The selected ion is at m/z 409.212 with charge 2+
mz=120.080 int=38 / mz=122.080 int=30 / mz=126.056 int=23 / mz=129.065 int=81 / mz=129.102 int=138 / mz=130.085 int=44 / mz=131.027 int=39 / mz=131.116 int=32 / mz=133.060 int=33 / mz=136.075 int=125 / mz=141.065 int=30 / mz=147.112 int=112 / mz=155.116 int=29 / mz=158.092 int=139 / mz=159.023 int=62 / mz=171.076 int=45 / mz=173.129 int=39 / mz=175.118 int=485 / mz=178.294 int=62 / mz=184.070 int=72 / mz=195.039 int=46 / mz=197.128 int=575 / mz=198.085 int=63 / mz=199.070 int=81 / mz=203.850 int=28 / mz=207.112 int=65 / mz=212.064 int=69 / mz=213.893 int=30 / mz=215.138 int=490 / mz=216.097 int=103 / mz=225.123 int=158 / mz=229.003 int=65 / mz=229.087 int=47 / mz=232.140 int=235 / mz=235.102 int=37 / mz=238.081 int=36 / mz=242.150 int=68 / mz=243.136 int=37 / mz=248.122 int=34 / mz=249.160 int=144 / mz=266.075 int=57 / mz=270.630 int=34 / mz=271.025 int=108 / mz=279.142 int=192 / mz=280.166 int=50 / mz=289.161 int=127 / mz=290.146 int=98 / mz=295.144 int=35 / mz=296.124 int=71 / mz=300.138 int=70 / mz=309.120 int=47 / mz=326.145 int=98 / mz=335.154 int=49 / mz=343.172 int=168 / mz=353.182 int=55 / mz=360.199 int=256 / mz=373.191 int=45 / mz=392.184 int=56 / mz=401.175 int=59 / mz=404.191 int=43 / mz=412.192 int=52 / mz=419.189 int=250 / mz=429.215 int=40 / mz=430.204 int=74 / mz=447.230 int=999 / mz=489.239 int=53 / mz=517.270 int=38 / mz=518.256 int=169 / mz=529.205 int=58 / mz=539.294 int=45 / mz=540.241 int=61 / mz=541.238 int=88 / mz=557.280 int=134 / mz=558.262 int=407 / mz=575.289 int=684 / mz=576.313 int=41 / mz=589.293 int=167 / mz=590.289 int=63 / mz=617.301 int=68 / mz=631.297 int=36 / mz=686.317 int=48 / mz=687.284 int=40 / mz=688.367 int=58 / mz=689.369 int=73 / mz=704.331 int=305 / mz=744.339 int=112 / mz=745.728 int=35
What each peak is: y1 at 175.118, y2 at 232.140, y3 at 360.199, y4 at 447.230, y5 at 575.289, y6 at 688.367, b2 at 243.136, y1-NH3 at 158.092, y3-NH3 at 343.172, y4-H2O at 429.215, y4-NH3 at 430.204, y5-H2O at 557.280, y5-NH3 at 558.262, y5-H2O²⁺ at 279.142, b2-H2O at 225.123, b3-H2O at 353.182, a2 at 215.138, int. QS-H2O at 198.085, int. QS at 216.097, int. LQ at 242.150, int. QSQG at 401.175
Top hit: ELQSQGR
ID confidence: 99%
Calculated monoisotopic mass: 816.4090 Da; Intensity explained: 49%; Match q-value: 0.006

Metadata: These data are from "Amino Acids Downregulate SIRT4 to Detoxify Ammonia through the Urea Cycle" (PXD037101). The sample under study is from Mus musculus. Sample details: material: liver; extract: carbamyl-lysine peptide immunoenrichment. The digest was prepared with trypsin. Instrument: Orbitrap Fusion Lumos, HCD.